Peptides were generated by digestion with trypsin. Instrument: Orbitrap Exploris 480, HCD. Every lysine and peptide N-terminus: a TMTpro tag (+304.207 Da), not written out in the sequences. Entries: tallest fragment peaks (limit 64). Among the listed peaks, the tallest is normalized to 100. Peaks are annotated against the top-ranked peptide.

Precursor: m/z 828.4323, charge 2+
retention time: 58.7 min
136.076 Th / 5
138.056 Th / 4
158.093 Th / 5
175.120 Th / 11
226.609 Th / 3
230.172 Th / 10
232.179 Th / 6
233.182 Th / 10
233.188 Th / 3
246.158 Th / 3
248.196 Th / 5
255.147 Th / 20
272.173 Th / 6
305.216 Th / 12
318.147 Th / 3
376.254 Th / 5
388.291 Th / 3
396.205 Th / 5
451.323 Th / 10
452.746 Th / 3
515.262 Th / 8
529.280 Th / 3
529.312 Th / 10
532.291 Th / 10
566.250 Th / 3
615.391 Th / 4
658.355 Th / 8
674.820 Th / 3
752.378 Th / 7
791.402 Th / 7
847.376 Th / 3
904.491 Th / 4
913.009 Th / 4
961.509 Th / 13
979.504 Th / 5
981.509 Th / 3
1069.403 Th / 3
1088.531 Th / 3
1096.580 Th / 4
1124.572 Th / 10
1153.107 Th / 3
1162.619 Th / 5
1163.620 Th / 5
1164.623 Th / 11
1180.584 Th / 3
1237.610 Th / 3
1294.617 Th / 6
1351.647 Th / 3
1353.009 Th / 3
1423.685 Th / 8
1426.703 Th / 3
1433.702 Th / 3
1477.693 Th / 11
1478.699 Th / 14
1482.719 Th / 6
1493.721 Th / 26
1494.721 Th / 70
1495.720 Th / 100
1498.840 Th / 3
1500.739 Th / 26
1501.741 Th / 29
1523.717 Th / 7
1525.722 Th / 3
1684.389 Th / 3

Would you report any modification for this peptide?
No reportable modification.

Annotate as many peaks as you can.
136.076 imm. Y, 158.093 y1-NH3, 175.120 y1, 255.147 y2-NH3, 272.173 y2, 305.216 intact tag, 318.147 internal GYP, 515.262 y4-NH3, 532.291 y4, 752.378 y6, 791.402 b8, 904.491 b9, 961.509 b10, 979.504 y9, 1096.580 a11, 1124.572 b11, 1180.584 y12, 1237.610 y13, 1294.617 y14

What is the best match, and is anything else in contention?
1. GGGGGSGGIGYPYPR 0.99

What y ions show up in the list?
y1, y2, y4, y6, y9, y12, y13 and y14.